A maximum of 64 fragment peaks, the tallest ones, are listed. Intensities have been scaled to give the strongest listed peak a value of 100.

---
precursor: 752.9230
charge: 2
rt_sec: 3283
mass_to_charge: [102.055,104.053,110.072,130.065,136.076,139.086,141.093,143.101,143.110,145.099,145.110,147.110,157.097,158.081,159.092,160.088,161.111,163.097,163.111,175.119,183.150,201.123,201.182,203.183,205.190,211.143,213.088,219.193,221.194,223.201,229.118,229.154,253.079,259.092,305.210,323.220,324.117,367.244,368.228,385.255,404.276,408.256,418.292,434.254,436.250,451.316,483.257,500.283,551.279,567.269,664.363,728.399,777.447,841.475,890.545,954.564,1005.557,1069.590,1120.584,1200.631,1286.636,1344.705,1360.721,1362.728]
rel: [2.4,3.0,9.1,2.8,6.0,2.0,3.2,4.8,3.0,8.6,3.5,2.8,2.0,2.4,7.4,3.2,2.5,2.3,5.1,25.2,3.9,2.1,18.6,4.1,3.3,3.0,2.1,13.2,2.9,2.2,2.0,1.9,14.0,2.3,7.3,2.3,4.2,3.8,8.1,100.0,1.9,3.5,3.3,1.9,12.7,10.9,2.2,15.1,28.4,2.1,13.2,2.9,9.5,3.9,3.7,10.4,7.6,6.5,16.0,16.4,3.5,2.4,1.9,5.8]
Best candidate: [iTRAQ8plex]-MDILLDDPLR [confident]
Chemical formula: C59[13C]7H113N16[15N]O20S | Calculated mass: 1503.8274 Da | Explained intensity: 60% | Backbone bonds with an ion: 7 of 9 | Organism: Penaeus vannamei | Observed mass: 1503.831 Da | Stretches of unproven order: L5-D6, P8-L9
Identified fragments: 175.119 [y1]; 385.255 [y3]; 500.283 [y4]; 728.399 [y6]; 841.475 [y7]; 954.564 [y8]; 1069.590 [y9]; 436.250 [b1]; 551.279 [b2]; 664.363 [b3]; 777.447 [b4]; 1005.557 [b6]; 1120.584 [b7]; 367.244 [y3-H2O]; 368.228 [y3-NH3]; 483.257 [y4-NH3]; 408.256 [a1]; 183.150 [int PL-CO]; 201.123 [int DI-CO]; 211.143 [int PL]; 213.088 [int DP]; 229.118 [int DI]; 104.053 [imm(M)]; 305.210 [intact tag]

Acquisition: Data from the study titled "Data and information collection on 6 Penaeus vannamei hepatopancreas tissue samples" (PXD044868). The sample was prepared from Penaeus vannamei. Recorded for this sample: material: hepatopancreas; treatment: white spot syndrome virus infection; time: 12 h post infection. Protease: trypsin. Mass spectrometer used: Q Exactive HF.